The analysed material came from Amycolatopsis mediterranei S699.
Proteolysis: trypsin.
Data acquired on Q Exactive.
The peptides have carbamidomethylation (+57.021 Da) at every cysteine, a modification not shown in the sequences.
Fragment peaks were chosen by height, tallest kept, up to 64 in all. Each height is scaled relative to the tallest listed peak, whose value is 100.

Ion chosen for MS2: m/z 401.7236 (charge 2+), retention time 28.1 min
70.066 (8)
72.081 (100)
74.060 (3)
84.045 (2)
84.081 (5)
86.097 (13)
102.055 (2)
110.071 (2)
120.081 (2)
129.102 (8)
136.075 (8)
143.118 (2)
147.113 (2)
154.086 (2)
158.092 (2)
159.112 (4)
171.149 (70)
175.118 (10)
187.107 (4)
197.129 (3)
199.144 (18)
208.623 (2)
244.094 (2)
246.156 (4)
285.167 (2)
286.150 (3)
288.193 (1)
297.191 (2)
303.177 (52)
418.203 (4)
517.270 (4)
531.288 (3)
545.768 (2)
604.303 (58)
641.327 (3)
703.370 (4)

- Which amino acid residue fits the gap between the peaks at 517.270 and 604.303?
  For a gap of 87.033, the match is serine (S), with residue mass 87.032.

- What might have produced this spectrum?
    VVSVDQR - almost certain, 99%

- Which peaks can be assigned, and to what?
  175.118 (y1) | 303.177 (y2) | 418.203 (y3) | 517.270 (y4) | 604.303 (y5) | 703.370 (y6) | 199.144 (b2) | 158.092 (y1-NH3) | 285.167 (y2-H2O) | 286.150 (y2-NH3) | 171.149 (a2) | 159.112 (internal-VS-CO) | 187.107 (internal-VS) | 244.094 (internal-DQ) | 72.081 (immonium V) | 84.045 (immonium Q-NH3)